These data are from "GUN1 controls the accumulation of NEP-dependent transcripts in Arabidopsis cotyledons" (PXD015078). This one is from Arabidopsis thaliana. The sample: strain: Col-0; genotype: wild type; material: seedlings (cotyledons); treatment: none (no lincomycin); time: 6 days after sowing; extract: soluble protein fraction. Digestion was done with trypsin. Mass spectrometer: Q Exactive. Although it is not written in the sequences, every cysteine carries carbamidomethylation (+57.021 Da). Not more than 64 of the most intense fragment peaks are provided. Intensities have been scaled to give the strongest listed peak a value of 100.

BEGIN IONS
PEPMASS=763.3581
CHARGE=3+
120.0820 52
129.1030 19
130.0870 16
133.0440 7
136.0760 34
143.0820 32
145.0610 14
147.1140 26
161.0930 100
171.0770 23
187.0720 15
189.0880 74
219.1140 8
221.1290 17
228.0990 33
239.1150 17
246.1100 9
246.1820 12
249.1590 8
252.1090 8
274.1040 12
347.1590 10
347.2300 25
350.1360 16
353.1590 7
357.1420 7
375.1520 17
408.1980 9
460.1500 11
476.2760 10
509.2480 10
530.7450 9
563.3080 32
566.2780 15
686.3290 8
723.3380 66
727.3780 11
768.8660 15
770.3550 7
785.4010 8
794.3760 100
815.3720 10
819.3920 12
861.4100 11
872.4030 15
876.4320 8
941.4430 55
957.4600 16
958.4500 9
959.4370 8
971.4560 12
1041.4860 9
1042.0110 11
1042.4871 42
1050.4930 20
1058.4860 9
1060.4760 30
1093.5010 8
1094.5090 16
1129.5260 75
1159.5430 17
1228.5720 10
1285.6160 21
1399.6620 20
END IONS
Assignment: TSGEYLTHNGVSTFACSETVK 99%
Error: +4.3 ppm | Protein match: 2,3-bisphosphoglycerate-independent phosphoglycerate mutase 1 (PGM1, O04499) | Species: Arabidopsis thaliana | Measured neutral mass: 2287.052 Da | Order not shown by the fragments: T1-S2, Y5-L6
Peak annotations: {"y1": 147.1140, "y2": 246.1820, "y3": 347.2300, "y4": 476.2760, "y5": 563.3080, "y6": 723.3380, "y7": 794.3760, "y8": 941.4430, "y9": 1042.4871, "y10": 1129.5260, "y12": 1285.6160, "y13": 1399.6620, "y14^2": 768.8660, "y15^2": 819.3920, "y17^2": 957.4600, "y19^2": 1050.4930, "b2": 189.0880, "b3": 246.1100, "b4": 375.1520, "b10": 1060.4760, "b10^2": 530.7450, "b11": 1159.5430, "y1-18": 129.1030, "y1-17": 130.0870, "y19-18^2": 1041.4860, "b2-18": 171.0770, "b3-18": 228.0990, "b4-18": 357.1420, "a2": 161.0930, "a4": 347.1590, "int SG": 145.0610, "int GE": 187.0720, "int FA": 219.1140, "int TH": 239.1150, "int HN": 252.1090, "int SGE": 274.1040, "int GEY": 350.1360, "int THN": 353.1590, "int HNGV": 408.1980, "immonium F": 120.0820, "immonium C(cam)": 133.0440, "immonium Y": 136.0760}